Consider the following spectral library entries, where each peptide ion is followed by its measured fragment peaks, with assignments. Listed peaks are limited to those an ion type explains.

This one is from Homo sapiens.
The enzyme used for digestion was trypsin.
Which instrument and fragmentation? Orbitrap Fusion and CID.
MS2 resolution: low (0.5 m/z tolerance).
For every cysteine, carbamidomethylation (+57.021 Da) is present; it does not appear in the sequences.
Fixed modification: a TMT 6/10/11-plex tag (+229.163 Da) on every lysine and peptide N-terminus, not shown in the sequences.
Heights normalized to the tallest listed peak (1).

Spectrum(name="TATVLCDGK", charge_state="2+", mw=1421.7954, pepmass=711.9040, mzs=np.array([331.19, 376.27, 402.17, 433.27, 503.22, 548.32, 584.34, 602.33, 697.39, 702.95, 715.35, 821.36, 822.28, 875.45, 972.47, 990.46, 991.38, 1021.51, 1092.54]), intensities=np.array([0.08, 0.09, 0.07, 1.00, 0.15, 0.07, 0.10, 0.22, 0.10, 0.32, 0.13, 0.24, 0.04, 0.05, 0.03, 0.94, 0.10, 0.15, 0.19]), annotation=["b1", "y1", "b2", "y2", "b3", "y3", "b4-H2O", "b4", "b5-H2O", "prec-H2O 2+", "b5", "y5", "y5 13C", "b6", "b7-H2O", "b7", "b7 13C", "y7", "y8"])
Estimated confidence: very strong, 99%

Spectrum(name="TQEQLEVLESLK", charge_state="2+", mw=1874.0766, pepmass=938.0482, mzs=np.array([376.25, 576.32, 588.27, 705.37, 716.34, 818.52, 819.53, 829.52, 958.42, 1046.55, 1057.53, 1058.62, 1170.63, 1271.63, 1299.64, 1482.75]), intensities=np.array([0.92, 1.00, 0.47, 0.41, 0.58, 0.79, 0.48, 0.46, 0.59, 0.44, 0.80, 0.67, 0.45, 0.37, 0.39, 0.75]), annotation=["y1", "y3", "b3", "y4", "b4", "y5", "y5 13C", "b5", "b6", "y7", "b7", "b7 13C", "b8", "a9", "b9", "b11-NH3"])
Estimated confidence: very strong, 99%